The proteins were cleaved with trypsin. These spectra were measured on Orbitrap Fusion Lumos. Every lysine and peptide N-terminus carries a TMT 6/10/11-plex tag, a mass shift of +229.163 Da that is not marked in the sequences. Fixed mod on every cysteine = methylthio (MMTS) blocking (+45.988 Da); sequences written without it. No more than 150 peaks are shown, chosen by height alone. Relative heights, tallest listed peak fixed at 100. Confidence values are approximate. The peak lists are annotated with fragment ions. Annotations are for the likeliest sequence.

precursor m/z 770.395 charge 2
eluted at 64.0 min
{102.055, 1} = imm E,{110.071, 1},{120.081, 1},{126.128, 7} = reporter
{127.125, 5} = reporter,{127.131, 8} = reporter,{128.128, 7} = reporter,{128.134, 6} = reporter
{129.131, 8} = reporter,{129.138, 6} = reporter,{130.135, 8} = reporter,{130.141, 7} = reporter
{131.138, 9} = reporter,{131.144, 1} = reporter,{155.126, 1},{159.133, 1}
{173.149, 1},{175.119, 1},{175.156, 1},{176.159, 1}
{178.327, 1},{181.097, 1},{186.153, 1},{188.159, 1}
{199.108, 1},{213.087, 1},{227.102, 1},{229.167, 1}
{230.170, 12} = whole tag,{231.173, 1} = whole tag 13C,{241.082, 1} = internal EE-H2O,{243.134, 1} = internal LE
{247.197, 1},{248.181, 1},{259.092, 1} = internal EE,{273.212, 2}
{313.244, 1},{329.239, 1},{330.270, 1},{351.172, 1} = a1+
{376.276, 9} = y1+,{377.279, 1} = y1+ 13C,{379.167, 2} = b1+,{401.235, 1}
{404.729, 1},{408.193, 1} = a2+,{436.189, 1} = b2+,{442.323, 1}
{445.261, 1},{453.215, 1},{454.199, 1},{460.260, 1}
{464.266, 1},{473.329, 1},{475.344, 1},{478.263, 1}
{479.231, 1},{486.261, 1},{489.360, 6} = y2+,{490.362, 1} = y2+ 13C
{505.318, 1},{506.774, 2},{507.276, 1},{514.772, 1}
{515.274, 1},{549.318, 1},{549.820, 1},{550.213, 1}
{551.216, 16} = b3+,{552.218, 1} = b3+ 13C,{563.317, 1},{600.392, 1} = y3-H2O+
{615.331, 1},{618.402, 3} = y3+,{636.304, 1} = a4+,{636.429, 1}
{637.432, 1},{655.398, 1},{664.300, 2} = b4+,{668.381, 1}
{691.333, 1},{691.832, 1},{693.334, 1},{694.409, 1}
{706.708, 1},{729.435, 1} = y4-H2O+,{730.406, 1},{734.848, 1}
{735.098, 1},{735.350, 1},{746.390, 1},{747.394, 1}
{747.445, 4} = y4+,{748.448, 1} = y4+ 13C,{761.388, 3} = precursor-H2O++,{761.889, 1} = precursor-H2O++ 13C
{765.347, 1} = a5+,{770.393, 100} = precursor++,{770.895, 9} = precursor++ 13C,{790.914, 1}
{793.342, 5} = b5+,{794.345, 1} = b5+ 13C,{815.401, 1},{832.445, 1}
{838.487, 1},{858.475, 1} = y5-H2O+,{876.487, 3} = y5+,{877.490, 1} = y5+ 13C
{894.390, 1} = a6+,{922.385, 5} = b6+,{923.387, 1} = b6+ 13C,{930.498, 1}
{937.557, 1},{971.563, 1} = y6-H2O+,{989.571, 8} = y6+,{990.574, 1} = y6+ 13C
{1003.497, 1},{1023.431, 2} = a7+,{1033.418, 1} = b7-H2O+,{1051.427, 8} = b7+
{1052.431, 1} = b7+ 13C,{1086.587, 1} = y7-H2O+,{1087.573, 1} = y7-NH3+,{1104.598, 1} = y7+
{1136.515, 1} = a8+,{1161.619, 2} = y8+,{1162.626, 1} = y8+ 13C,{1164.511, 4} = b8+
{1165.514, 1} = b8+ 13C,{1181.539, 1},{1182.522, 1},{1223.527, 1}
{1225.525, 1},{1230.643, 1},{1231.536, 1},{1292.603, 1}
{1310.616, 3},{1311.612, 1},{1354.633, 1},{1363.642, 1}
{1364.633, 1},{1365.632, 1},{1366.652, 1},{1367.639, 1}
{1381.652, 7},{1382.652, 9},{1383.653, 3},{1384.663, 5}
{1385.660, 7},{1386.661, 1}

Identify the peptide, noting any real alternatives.
1) CGDLEEELK | almost certain, 99%

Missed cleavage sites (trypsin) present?
Zero.

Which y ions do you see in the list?
y1, y2, y3, y4, y5, y6, y7 and y8.